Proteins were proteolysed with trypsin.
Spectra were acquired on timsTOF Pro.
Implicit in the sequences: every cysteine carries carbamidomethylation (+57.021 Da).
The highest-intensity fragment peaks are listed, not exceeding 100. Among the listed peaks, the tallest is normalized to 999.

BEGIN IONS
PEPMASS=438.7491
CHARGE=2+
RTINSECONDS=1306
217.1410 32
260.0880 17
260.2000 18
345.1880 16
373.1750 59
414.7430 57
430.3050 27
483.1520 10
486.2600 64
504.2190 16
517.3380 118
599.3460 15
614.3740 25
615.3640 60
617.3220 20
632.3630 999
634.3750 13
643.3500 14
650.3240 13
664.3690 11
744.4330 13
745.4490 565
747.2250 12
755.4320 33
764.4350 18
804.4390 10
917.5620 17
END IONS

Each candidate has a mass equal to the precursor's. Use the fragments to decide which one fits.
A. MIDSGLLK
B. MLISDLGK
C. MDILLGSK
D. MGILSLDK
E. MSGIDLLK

Which one? A, MIDSGLLK. b and y ion matches: 6 for A, 2 for B, 3 for C, 2 for D and 3 for E.

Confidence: confident, 99%
Ions assigned: 632.3630 = y6, 745.4490 = y7, 517.3380 = y5, 373.1750 = IDSG internal, 217.1410 = a2, 430.3050 = y4, 260.2000 = y2, 260.0880 = DSG internal, 504.2190 = b5